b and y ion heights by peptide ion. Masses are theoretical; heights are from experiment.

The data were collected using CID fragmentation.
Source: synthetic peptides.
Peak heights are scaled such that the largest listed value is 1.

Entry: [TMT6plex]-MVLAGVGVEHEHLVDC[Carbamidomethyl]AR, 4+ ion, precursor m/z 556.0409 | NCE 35
474.558; 0.286 (y12^3)
500.237; 0.071 (y8^2)
507.581; 0.250 (y13^3)
521.214; 0.322 (y4)
526.588; 0.393 (y14^3)
534.627; 0.428 (b13^3)
550.267; 0.036 (y15^3)
568.767; 0.179 (y9^2)
573.363; 0.536 (b3)
587.962; 0.036 (y16^3)
605.992; 0.036 (b15^3)
611.844; 0.071 (b10^2)
620.282; 0.286 (y5)
633.288; 0.500 (y10^2)
644.400; 0.322 (b4)
659.336; 0.071 (b16^3)
676.366; 0.071 (b11^2)
683.015; 0.679 (b17^3)
701.422; 1.000 (b5)
733.366; 0.107 (y6)
744.895; 0.393 (b12^2)
760.867; 0.143 (y13^2)
789.378; 0.536 (y14^2)
800.490; 0.143 (b6)
801.437; 0.107 (b13^2)
824.897; 0.143 (y15^2)
857.512; 0.107 (b7)
870.425; 0.036 (y7)
956.580; 0.036 (b8)

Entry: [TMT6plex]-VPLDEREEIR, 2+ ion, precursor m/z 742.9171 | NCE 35
288.203; 0.410 (y2)
329.239; 0.360 (b1)
416.220; 0.060 (y6^2)
417.246; 0.080 (y3)
426.291; 0.010 (b2)
473.733; 0.020 (y7^2)
530.275; 0.010 (y8^2)
534.798; 0.020 (b7^2)
539.375; 0.030 (b3)
546.288; 0.070 (y4)
578.801; 0.440 (y9^2)
599.319; 0.040 (b8^2)
654.402; 1.000 (b4)
655.861; 0.280 (b9^2)
702.389; 0.160 (y5)
783.445; 0.140 (b5)
831.432; 0.710 (y6)
939.546; 0.040 (b6)
946.459; 0.030 (y7)
1068.589; 0.090 (b7)
1156.596; 0.390 (y9)
1197.631; 0.650 (b8)
1310.715; 0.130 (b9)

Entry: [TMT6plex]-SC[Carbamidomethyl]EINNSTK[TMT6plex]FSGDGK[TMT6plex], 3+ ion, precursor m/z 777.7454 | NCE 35
317.202; 0.022 (b1)
376.276; 0.022 (y1)
433.297; 0.611 (y2)
477.233; 0.033 (b2)
548.324; 0.033 (y3)
598.856; 0.100 (y7^2)
605.346; 0.100 (y4)
606.275; 0.144 (b3)
649.379; 0.044 (y8^2)
692.378; 0.178 (y5)
692.895; 0.067 (y9^2)
719.360; 0.144 (b4)
746.895; 0.322 (b9^2)
749.917; 0.067 (y10^2)
806.938; 0.133 (y11^2)
820.429; 0.133 (b10^2)
833.402; 0.067 (b5)
839.446; 0.133 (y6)
863.945; 0.178 (b11^2)
892.456; 0.044 (b12^2)
928.002; 0.044 (y13^2)
947.445; 0.044 (b6)
949.970; 1.000 (b13^2)
978.480; 0.033 (b14^2)
1008.017; 0.100 (y14^2)
1034.477; 0.044 (b7)
1135.525; 0.033 (b8)
1196.704; 0.022 (y7)
1297.752; 0.011 (y8)

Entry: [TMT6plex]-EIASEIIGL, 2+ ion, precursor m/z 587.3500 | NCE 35
189.123; 0.024 (y2)
302.207; 0.293 (y3)
359.213; 0.049 (b1)
415.292; 0.049 (y4)
472.297; 0.049 (b2)
543.334; 0.098 (b3)
544.334; 0.122 (y5)
631.366; 0.024 (y6)
759.409; 0.195 (b5)
872.493; 1.000 (b6)
985.577; 0.122 (b7)
1042.598; 0.098 (b8)

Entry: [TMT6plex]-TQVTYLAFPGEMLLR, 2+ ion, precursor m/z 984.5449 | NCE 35
331.218; 0.120 (b1)
401.287; 0.020 (y3)
459.276; 0.390 (b2)
532.328; 0.270 (y4)
558.345; 0.390 (b3)
659.393; 0.410 (b4)
661.370; 0.020 (y5)
718.392; 0.060 (y6)
755.410; 0.060 (y13^2)
815.444; 1.000 (y7)
822.456; 0.610 (b5)
935.540; 0.850 (b6)
962.513; 0.980 (y8)
1006.577; 0.910 (b7)
1033.550; 0.860 (y9)
1146.634; 0.610 (y10)
1153.646; 0.780 (b8)
1307.720; 0.010 (b10)
1309.697; 0.440 (y11)
1410.745; 0.750 (y12)
1436.762; 0.090 (b11)
1509.813; 0.260 (y13)
1567.803; 0.030 (b12)
1637.872; 0.180 (y14)
1680.887; 0.040 (b13)
1793.971; 0.060 (b14)

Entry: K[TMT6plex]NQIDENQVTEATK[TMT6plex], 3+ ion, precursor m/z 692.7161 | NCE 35
357.229; 0.020 (b4^2)
376.276; 0.450 (y1)
389.729; 0.010 (y5^2)
439.263; 0.010 (y6^2)
472.308; 0.030 (b2)
477.323; 0.580 (y2)
479.264; 0.030 (b6^2)
503.293; 0.010 (y7^2)
536.285; 0.050 (b7^2)
548.361; 0.390 (y3)
560.314; 0.020 (y8^2)
600.367; 0.370 (b3)
624.835; 0.020 (y9^2)
649.849; 1.000 (b9^2)
677.403; 0.200 (y4)
682.349; 0.010 (y10^2)
700.373; 0.080 (b10^2)
713.451; 0.060 (b4)
738.891; 0.030 (y11^2)
764.894; 0.460 (b11^2)
778.451; 0.600 (y5)
800.412; 0.860 (b12^2)
802.920; 0.020 (y12^2)
828.478; 0.060 (b5)
850.936; 0.700 (b13^2)
859.942; 0.060 (y13^2)
877.519; 0.150 (y6)
957.520; 0.050 (b6)
1005.578; 0.020 (y7)
1071.563; 0.030 (b7)
1119.621; 0.010 (y8)
1199.622; 0.020 (b8)
1298.690; 0.020 (b9)

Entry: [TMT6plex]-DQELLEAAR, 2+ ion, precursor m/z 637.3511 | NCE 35
246.156; 0.020 (y2)
317.193; 0.550 (y3)
345.197; 0.560 (b1)
446.236; 0.110 (y4)
473.256; 0.180 (b2)
559.320; 0.150 (y5)
602.298; 0.720 (b3)
672.404; 0.540 (y6)
715.382; 0.940 (b4)
801.446; 0.200 (y7)
828.466; 0.640 (b5)
929.505; 0.750 (y8)
957.509; 1.000 (b6)
1028.546; 0.430 (b7)
1099.583; 0.370 (b8)

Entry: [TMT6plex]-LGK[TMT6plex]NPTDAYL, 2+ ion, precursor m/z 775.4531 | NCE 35
343.254; 0.020 (b1)
484.818; 0.010 (b5^2)
535.342; 0.040 (b6^2)
592.856; 1.000 (b7^2)
628.374; 0.330 (b8^2)
679.330; 0.020 (y6)
709.906; 0.440 (b9^2)
757.534; 0.030 (b3)
871.577; 0.070 (b4)
1207.652; 0.040 (y9)